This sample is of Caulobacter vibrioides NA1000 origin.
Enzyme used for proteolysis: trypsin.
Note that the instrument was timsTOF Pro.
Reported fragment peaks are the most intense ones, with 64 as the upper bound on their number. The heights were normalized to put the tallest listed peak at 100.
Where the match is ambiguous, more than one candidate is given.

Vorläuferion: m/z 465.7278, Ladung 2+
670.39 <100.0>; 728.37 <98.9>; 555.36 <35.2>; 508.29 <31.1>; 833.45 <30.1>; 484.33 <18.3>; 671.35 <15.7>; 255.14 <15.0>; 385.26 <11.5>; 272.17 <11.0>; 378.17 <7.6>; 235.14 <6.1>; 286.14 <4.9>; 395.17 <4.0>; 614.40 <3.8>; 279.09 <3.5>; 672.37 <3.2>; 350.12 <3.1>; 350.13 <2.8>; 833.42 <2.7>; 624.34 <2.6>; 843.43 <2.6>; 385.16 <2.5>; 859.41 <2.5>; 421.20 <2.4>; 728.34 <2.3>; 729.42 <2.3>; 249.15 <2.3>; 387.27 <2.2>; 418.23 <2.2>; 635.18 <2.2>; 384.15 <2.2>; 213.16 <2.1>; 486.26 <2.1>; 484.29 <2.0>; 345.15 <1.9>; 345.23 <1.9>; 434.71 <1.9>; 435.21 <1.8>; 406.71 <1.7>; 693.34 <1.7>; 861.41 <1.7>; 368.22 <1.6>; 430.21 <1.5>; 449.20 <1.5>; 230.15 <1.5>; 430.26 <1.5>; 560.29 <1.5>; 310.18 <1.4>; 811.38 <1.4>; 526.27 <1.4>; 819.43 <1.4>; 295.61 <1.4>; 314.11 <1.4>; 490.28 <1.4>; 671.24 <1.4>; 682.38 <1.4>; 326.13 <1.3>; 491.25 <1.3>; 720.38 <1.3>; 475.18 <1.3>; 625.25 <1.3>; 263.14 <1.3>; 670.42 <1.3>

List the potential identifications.
AMGYYLGR
Estimated confidence: 0.99

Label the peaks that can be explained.
345.23: y3, 508.29: y4, 671.35: y5, 728.37: y6, 859.41: y7, 430.21: y7++, 490.28: y4-H2O